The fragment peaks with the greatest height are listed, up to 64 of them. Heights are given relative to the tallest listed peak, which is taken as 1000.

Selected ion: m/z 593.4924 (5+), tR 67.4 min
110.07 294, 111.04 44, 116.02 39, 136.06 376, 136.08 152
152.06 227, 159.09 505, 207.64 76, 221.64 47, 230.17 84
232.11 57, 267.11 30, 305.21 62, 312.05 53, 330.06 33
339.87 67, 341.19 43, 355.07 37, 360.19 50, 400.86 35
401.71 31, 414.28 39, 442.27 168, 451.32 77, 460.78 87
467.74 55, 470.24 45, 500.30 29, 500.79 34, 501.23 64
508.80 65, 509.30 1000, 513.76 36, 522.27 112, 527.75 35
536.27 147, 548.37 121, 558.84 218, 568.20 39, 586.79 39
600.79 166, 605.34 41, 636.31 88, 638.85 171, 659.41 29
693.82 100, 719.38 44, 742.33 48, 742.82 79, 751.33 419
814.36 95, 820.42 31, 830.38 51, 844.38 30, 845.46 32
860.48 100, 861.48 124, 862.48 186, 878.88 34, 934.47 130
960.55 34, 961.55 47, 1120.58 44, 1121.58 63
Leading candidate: (+304.21)-HYNTNHEADDWC(+57.02)VPSREPK(+304.21)
Assignment confidence: very high
Next best: none in contention
Formula: C116[13C]14H193N33[15N]4O40S; Calculated mass: 2962.4277 Da; Backbone bonds with an ion: 16 of 18; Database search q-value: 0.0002; Source protein: [Pyruvate dehydrogenase (acetyl-transferring)] kinase isozyme 1, mitochondrial (PDK1, Q15118); Location: 410-428; Protein's organism: Homo sapiens; Neutral mass: 2962.426 Da
Explained peaks: y6^2+ at 509.30 | W immonium at 159.09 | b10^2+ at 751.33 | H immonium at 110.07 | y7^2+ at 558.84 | y8^2+ at 638.85 | b1 at 442.27 | b7^2+ at 600.79 | Y immonium at 136.08 | b6^2+ at 536.27 | b5 at 934.47 | y2 at 548.37 | b9^2+ at 693.82 | b8^2+ at 636.31 | y5^2+ at 460.78 | b10-NH3^2+ at 742.82 | y1 at 451.32 | y6^3+ at 339.87 | b10^3+ at 501.23 | intact tag at 305.21 | b5^2+ at 467.74 | b3^2+ at 360.19 | b10-H2O^2+ at 742.33 | b1^2+ at 221.64 | int(PSRE) at 470.24 | b3 at 719.38 | int(PSR) at 341.19 | b2 at 605.34 | a1 at 414.28 | b7^3+ at 400.86 | b6-NH3^2+ at 527.75 | y6-NH3^2+ at 500.79 | b4-H2O^2+ at 401.71 | b4 at 820.42 | b11^2+ at 844.38 | int(HE) at 267.11 | y6-H2O^2+ at 500.30 | y3-H2O at 659.41

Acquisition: Sample origin: Homo sapiens. The peptides come from proteins digested with trypsin. Spectra were acquired by HCD fragmentation; the instrument was Orbitrap Exploris 480.